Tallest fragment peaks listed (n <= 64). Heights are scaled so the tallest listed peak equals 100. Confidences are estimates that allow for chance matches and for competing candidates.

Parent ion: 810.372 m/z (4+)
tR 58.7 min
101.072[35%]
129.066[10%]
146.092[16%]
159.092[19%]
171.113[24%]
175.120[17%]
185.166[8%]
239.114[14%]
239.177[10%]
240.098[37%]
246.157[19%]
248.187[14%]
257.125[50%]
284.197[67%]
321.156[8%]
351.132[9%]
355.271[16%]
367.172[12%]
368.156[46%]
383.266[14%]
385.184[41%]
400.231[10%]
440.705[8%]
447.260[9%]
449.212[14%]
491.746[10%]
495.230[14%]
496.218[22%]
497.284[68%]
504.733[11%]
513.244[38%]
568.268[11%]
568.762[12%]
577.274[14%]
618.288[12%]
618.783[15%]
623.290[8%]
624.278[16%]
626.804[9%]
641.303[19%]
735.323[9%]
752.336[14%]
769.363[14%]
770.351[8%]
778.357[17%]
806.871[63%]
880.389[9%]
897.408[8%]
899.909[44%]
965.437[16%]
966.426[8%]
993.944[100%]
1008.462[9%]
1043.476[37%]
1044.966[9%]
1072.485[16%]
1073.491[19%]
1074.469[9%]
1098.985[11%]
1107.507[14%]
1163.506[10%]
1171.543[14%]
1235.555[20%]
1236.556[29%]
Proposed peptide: QQQQQQQQQVGMWGSLEEDQEHRGEAR [secure, 99%]
Modifications: none; Elemental formula: C131H204N46O49S; Intensity explained: 61%; Cleavages seen: 16 of 26; Species: Marchantia polymorpha; Order not fixed by the main ion series: S15-D19, Q20-E25
Fragment assignments: 101.072 -> a1+, 159.092 -> W immonium, 175.120 -> y1+, 239.114 -> b2-H2O+, 240.098 -> b2-NH3+, 246.157 -> y2+, 257.125 -> b2+, 367.172 -> b3-H2O+, 368.156 -> b3-NH3+, 385.184 -> b3+, 491.746 -> y8++, 495.230 -> b4-H2O+, 496.218 -> b4-NH3+, 513.244 -> b4+, 623.290 -> b5-H2O+, 624.278 -> b5-NH3+, 641.303 -> b5+, 752.336 -> b6-NH3+, 769.363 -> b6+, 778.357 -> y13++, 806.871 -> y14++, 880.389 -> b7-NH3+, 899.909 -> y15++, 965.437 -> y16++, 993.944 -> y17++, 1008.462 -> b8-NH3+, 1043.476 -> y18++, 1098.985 -> y19-NH3++, 1107.507 -> y19++, 1171.543 -> y20++, 1235.555 -> y21++
Likely also present: VALVYGQM[Oxidation]NEPPGAR (2+), giving 171.113 -> b2+, 284.197 -> b3+, 383.266 -> b4+, 400.231 -> y4+, 497.284 -> y5+, 1072.485 -> y10+

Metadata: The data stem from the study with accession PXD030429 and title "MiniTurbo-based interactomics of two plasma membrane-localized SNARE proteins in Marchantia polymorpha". Sample from Marchantia polymorpha. The proteins were cleaved with trypsin. Spectra were acquired by HCD fragmentation; the instrument was Q Exactive.